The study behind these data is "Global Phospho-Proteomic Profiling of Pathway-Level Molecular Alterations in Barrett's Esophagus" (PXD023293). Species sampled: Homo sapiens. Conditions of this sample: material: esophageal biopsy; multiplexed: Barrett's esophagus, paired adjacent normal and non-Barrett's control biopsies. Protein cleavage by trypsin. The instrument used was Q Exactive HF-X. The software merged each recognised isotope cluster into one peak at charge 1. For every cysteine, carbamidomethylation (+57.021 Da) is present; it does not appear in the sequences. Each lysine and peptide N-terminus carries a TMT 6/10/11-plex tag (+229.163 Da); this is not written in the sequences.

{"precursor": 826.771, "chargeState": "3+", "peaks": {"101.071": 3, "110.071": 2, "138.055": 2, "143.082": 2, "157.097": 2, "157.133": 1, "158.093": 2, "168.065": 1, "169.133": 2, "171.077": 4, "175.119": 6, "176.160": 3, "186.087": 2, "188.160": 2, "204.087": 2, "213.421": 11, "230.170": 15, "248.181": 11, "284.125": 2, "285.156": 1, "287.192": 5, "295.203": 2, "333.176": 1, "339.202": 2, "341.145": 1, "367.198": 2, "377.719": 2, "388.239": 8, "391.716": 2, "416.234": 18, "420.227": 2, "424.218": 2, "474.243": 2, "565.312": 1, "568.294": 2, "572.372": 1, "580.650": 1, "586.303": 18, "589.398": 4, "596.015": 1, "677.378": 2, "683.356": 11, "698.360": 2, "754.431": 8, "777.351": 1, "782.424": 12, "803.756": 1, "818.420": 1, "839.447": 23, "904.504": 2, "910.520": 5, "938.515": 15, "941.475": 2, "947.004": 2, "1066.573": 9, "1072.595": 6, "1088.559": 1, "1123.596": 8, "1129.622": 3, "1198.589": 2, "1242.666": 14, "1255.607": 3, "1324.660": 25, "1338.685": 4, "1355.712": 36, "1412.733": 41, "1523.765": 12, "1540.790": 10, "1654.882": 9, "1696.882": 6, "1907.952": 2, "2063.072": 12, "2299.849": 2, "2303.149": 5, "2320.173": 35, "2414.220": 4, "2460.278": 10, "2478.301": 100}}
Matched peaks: 175.119 y1 +R, 589.398 y3 +GK, 295.203 y3^2+, 904.504 y6 +GEE, 1072.595 y8 +PA, 1129.622 y9 +G, 565.312 y9^2+, 1242.666 y10 +P[Oxidation], 1355.712 y11 +P[Oxidation], 1412.733 y12 +G, 1540.790 y13 +Q, 1696.882 y15 +GV, 947.004 y17^2+ +PV, 2063.072 y19 +P[Oxidation]G, 287.192 b1 +G, 416.234 b2 +E, 586.303 b4 +P[Oxidation]G, 683.356 b5 +P, 782.424 b6 +V, 839.447 b7 +G, 938.515 b8 +V, 1066.573 b9 +Q, 1123.596 b10 +G, 158.093 y1-17, 572.372 y3-17, 1338.685 y11-17, 698.360 y12-17^2+, 1523.765 y13-17, 568.294 b4-18, 388.239 a2, 754.431 a6, 910.520 a8, 2478.301 precursor, 143.082 int(P[Oxidation]G-28), 157.097 int(VG), 171.077 int(P[Oxidation]G), 186.087 int(QG), 284.125 int(GP[Oxidation]P[Oxidation]), 285.156 int(GVQ), 341.145 int(GP[Oxidation]P[Oxidation]G), 367.198 int(P[Oxidation]GPV), 424.218 int(P[Oxidation]GPVG), 101.071 immonium Q, 230.170 cleaved tag
Matches:
1) GEP[Oxidation]GPVGVQGP[Oxidation]P[Oxidation]GPAGEEGKR, probability 0.75
2) anything else, probability 0.25
Precursor neutral mass: 2477.291 Da